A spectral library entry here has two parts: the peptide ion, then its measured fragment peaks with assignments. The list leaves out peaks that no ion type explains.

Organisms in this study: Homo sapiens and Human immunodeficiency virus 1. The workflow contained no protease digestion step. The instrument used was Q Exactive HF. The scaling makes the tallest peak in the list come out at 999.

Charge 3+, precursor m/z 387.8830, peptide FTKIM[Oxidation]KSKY
{84.081, 109} imm(K-NH3), {86.096, 84} imm(L/I), {120.081, 999} imm(F), {136.076, 203} imm(Y),
{182.081, 69} y1, {212.139, 31} int. TK-H2O, {216.134, 32} int. KS, {221.128, 63} a2,
{230.150, 64} int. TK, {249.123, 19} b2, {310.176, 18} y2, {343.234, 28} int. TKI,
{397.208, 26} y3, {525.303, 32} y4, {608.340, 29} y5-CH4SO, {672.337, 44} y5,
{721.424, 47} y6-CH4SO, {785.422, 95} y6, {849.518, 39} y7-CH4SO, {896.487, 17} y7-NH3,
{913.516, 111} y7, {950.565, 80} y8-CH4SO, {996.554, 34} y8-H2O, {1014.564, 317} y8,
{1161.630, 78} precursor
Probability correct: 0.99

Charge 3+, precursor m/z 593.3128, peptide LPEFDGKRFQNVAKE
{130.050, 41} y1-H2O, {148.061, 57} y1, {183.150, 64} a2, {186.124, 37} int. GK,
{199.108, 64} int. PE-CO, {200.140, 57} int. AK, {211.144, 49} b2, {227.103, 80} int. PE,
{276.156, 53} y2, {340.187, 24} b3, {347.193, 25} y3, {489.199, 31} int. PEFD,
{1176.651, 65} y10, {1291.684, 49} y11, {1420.735, 52} y12-H2O, {1438.747, 179} y12,
{1474.790, 18} a13, {1502.775, 47} b13, {1549.781, 72} y13-H2O, {1567.789, 246} y13,
{1630.882, 26} b14, {1646.821, 40} y14-H2O, {1664.843, 999} y14, {1777.920, 154} precursor
Probability correct: 0.99